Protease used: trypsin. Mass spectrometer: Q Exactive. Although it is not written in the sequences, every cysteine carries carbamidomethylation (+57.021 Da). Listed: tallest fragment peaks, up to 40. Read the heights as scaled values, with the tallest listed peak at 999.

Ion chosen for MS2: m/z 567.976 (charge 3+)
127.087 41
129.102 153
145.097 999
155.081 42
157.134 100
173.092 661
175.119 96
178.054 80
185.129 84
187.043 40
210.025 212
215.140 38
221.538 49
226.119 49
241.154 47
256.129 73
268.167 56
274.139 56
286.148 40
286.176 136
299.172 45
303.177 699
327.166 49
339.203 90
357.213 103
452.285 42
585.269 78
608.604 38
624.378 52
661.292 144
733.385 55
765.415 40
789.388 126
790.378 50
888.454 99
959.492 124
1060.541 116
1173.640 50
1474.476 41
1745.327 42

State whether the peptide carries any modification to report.
No, nothing to report.

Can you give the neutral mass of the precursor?
A neutral mass of 1700.906 Da follows from (m/z − 1.00728) × 3.

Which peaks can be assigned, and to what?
[(175.119, "y1 +R"), (303.177, "y2 +Q"), (661.292, "y5 +NED"), (789.388, "y6 +K"), (888.454, "y7 +V"), (959.492, "y8 +A"), (1060.541, "y9 +T"), (765.415, "y14++"), (173.092, "b2 +TA"), (274.139, "b3 +T"), (286.148, "y2-NH3"), (155.081, "b2-H2O"), (256.129, "b3-H2O"), (327.166, "b4-H2O"), (624.378, "b7-H2O"), (145.097, "a2"), (157.134, "int AL-CO"), (185.129, "int AL"), (215.140, "int LT"), (268.167, "int TAL-H2O"), (286.176, "int TAL"), (357.213, "int ATAL")]

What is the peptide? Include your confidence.
TATALALTAVKNEDQR (confidence 99%)

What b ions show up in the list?
b2 and b3.

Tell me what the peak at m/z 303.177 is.
Assignment for m/z 303.177: y2, i.e. the last 2 residues (QR), charge 1+.

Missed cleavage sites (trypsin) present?
1 missed: after K11.

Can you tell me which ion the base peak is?
m/z: 145.097 | Ion: a2 | Description: the first 2 residues (TA), charge 1+, minus CO